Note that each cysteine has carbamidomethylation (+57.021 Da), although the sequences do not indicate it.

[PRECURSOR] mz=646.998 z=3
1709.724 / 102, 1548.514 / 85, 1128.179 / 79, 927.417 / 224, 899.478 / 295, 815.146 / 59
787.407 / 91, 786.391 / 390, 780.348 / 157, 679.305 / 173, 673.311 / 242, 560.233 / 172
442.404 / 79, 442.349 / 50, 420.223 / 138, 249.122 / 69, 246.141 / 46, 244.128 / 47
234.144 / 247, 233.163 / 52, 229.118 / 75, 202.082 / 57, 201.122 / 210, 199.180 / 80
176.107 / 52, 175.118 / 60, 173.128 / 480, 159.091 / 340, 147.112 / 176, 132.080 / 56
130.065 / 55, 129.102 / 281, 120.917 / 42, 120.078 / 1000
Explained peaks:
mz,ion
120.08,imm. F
129.10,y1-H2O
147.11,y1
159.09,imm. W
201.12,internal DI-CO
202.08,b2
229.12,internal DI
234.14,y2
244.13,internal DK
249.12,internal FT
420.22,y3
560.23,b5
673.31,b6
679.31,y6
780.35,y7
786.39,b7
899.48,b8
927.42,y8
Proposed peptide: NSDKDILLIFTGSDWSK (99%)
Modified residues: none | Elemental formula: C87H135N21O29 | Theoretical neutral mass: 1937.9735 Da | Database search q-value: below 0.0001 | Precursor neutral mass: 1937.972 Da | Residues the ladder does not order: N1-S2, D3-D5, G12-D14

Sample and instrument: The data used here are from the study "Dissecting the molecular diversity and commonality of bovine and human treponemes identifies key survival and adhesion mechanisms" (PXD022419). Experimental condition: material: cell pellet. Cleavage enzyme: trypsin. MS/MS acquired on Q Exactive.